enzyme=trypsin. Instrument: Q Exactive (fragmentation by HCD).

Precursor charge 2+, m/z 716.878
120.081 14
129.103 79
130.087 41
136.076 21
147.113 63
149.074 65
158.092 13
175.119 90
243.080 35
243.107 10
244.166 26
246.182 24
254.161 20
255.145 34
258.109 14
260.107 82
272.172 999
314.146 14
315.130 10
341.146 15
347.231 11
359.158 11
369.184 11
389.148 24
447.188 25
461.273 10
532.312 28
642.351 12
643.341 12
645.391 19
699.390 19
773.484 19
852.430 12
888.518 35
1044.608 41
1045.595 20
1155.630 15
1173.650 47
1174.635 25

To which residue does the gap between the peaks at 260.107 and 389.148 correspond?
The observed gap, 129.041, agrees with the residue mass of glutamate (E), 129.043.

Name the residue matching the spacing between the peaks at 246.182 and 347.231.
Delta = 101.049; match: threonine (T) (residue mass 101.048).

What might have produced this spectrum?
MQEGVDKLANTVK, confident, 99%

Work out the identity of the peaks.
147.113 (y1 +K) | 246.182 (y2 +V) | 347.231 (y3 +T) | 461.273 (y4 +N) | 532.312 (y5 +A) | 645.391 (y6 +L) | 773.484 (y7 +K) | 888.518 (y8 +D) | 1044.608 (y10 +GV) | 1173.650 (y11 +E) | 260.107 (b2 +MQ) | 389.148 (b3 +E) | 129.103 (y1-H2O) | 130.087 (y1-NH3) | 1155.630 (y11-H2O) | 642.351 (y12-H2O^2+) | 243.080 (b2-NH3) | 315.130 (QEG internal)

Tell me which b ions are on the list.
b2 and b3.